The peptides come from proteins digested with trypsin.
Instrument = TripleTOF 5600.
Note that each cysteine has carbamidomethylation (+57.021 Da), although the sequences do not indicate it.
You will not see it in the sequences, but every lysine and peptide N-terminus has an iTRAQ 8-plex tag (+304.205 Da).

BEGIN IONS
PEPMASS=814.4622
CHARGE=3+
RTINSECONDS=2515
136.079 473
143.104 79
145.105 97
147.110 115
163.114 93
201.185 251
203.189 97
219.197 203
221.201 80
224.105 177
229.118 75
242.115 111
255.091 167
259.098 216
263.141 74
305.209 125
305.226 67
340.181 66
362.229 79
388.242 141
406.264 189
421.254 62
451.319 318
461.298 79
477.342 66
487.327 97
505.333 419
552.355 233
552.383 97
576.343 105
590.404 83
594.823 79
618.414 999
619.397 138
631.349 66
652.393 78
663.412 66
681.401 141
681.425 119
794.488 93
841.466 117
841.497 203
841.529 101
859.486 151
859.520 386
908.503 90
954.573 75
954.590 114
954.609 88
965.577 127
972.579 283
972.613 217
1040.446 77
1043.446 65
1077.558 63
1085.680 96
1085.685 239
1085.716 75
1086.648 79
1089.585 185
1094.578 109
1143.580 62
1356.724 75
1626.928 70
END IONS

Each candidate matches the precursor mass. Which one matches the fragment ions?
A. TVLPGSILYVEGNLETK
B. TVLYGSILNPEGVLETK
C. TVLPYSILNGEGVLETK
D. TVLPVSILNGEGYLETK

The answer is A, TVLPGSILYVEGNLETK.

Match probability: 99%
Assignments: 451.319 (y1+), 552.355 (y2+), 681.401 (y3+), 794.488 (y4+), 1094.578 (y7+), 1356.724 (y9+), 406.264 (b1+), 505.333 (b2+), 618.414 (b3+), 859.520 (b6+), 972.613 (b7+), 1085.685 (b8+), 1077.558 (y7-NH3+), 487.327 (b2-H2O+), 841.497 (b6-H2O+), 954.590 (b7-H2O+), 477.342 (a2+), 224.105 (internal PGS-H2O), 229.118 (internal VE), 242.115 (internal PGS), 263.141 (internal YV), 631.349 (internal PGSILY), 136.079 (Y immonium)